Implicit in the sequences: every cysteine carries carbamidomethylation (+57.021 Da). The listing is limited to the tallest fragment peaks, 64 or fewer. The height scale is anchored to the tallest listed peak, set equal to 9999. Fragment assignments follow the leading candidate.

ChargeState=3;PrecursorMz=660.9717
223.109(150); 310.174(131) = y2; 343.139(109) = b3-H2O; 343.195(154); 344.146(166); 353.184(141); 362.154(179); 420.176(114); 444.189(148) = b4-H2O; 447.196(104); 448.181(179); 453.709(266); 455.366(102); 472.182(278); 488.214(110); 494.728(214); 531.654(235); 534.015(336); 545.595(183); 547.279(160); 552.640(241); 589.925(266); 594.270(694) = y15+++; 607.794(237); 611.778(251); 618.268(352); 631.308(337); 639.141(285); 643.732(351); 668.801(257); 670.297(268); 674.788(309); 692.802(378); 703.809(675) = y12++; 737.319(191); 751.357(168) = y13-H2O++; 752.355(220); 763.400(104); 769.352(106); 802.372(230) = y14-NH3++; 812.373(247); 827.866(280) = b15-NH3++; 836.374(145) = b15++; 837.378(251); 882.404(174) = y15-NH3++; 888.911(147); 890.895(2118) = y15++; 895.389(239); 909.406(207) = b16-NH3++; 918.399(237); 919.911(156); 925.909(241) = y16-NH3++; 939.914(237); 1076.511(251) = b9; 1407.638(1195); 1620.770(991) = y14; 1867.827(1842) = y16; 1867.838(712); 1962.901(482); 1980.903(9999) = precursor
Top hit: ISCTIANRCHEGGQSYK (0.90)
PTMs: only the fixed ones | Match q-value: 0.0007 | Organism: Homo sapiens | Precursor neutral mass: 1979.893 Da | Order not fixed by the main ion series: T4-I5, A6-C9, H10-S15, Y16-K17

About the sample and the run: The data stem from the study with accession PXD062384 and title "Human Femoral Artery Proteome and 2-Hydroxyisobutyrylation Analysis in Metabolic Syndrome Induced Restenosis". organism=Homo sapiens. The enzyme used for digestion was trypsin. The experiment used timsTOF Pro as its mass spectrometer. Multiply charged fragments may be listed at their singly charged m/z, since the data were charge-deconvoluted.